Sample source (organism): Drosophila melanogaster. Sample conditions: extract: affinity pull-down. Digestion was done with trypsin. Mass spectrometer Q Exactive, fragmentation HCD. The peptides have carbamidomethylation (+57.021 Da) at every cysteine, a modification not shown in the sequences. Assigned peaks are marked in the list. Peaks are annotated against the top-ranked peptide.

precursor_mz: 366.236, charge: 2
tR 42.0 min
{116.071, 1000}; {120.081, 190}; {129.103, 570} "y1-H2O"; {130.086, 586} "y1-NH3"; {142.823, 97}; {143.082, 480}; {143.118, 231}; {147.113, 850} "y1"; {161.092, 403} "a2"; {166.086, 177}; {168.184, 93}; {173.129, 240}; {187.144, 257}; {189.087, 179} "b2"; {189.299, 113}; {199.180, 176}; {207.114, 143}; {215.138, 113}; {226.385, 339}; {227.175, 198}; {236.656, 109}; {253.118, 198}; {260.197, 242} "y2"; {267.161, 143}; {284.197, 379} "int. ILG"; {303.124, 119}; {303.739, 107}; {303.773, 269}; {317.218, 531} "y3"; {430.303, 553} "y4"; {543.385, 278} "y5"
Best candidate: STILGLK
Posterior probability: 0.95
Modified residues: none; Formula: C33H62N8O10; Calculated monoisotopic mass: 730.4589 Da; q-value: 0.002; Precursor neutral mass: 730.457 Da